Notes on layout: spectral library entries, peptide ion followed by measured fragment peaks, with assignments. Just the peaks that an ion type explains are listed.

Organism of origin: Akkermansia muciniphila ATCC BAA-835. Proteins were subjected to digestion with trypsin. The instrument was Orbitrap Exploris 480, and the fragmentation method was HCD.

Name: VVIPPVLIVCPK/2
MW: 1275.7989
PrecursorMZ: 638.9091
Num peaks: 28
129.1023 9 y1-H2O
147.1136 1 y1
169.1332 2 internal PV-CO
171.1492 26 a2
183.1491 7 internal IP-CO
197.1285 3 internal PV
199.1442 46 b2
211.1438 4 internal IP
226.1567 1 y2-H2O
244.1656 6 y2
294.1815 3 internal PPV
310.2130 3 internal VIP
312.2285 4 b3
347.1759 3 y3
407.2651 6 internal VIPP
423.2961 2 internal PVLI
434.7701 13 y8++
446.2413 3 y4
483.2964 100 y9++
520.3502 9 internal PPVLI
559.3271 3 y5
619.4199 9 internal PPVLIV
625.3768 2 internal PVLIVC
672.4116 6 y6
771.4792 4 y7
868.5334 29 y8
965.5855 68 y9
1078.6721 9 y10
Confidence: 99%

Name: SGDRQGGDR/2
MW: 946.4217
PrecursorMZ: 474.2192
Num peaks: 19
112.0866 12 immonium R-NH3
145.0605 7 b2
158.0925 14 y1-NH3
175.1189 100 y1
260.0866 8 b3
344.6778 63 y6++
387.1630 6 b8++
399.1602 8 b4-NH3
404.1877 25 y4
416.1897 17 b4
465.2104 35 prec-H2O++
465.7068 67 prec-NH3++
515.2203 12 y5-NH3
532.2448 25 y5
658.2858 7 b7
671.3127 9 y6-NH3
773.3187 67 b8
786.3489 13 y7-NH3
843.3684 12 y8-NH3
Confidence: 99%

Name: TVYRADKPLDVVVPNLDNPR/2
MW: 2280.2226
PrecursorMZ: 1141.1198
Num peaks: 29
157.1090 2 y1-H2O
173.1289 2 a2
175.1192 6 y1
255.1456 3 y2-NH3
272.1716 15 y2
369.1914 5 y3-NH3
386.2146 88 y3
501.2411 2 y4
520.2885 7 b4
554.2582 2 internal PNLDN
591.3199 2 b5
614.3245 3 y5
706.3523 100 b6
808.3912 6 y7-NH3
825.4221 17 y7
834.4498 15 b7
924.4948 4 y8
1023.5598 5 y9
1122.6260 69 y10
1132.6052 52 prec-NH3++
1159.6113 60 b10
1237.6466 3 y11
1357.7489 3 b12
1447.8007 15 y13
1456.8186 11 b13
1575.8877 38 y14
1761.9591 3 y16
1896.0393 15 b17
1897.0265 22 b17 M+1
Confidence: 99%